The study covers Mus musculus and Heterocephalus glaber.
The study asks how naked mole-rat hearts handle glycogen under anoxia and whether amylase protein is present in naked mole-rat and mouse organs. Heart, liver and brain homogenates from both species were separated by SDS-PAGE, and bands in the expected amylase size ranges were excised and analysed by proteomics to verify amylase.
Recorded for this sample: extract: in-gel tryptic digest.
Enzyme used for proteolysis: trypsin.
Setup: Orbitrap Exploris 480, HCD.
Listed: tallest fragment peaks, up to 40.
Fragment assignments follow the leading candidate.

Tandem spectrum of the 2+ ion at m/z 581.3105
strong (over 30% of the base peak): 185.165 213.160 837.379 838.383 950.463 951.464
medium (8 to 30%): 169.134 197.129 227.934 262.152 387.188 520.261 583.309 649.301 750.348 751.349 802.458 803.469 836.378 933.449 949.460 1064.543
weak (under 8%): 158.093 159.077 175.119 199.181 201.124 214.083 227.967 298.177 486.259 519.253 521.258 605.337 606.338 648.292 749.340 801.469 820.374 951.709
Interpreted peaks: {"y1-NH3+": 158.09, "y1+": 175.12, "a2+": 185.17, "b2+": 213.16, "y2+": 262.15, "y4+": 519.25, "y5+": 648.29, "y6+": 749.34, "y7+": 836.38, "y8+": 949.46}
Best candidate: VLLSTEQESR (prob. 0.99)
PTMs: none
Molecular formula: C48H84N14O19
Calculated mass: 1160.6037 Da
Precursor error: +2.3 ppm
Precursor neutral mass: 1160.606 Da
Stretches of unproven order: V1-L2, Q7-E8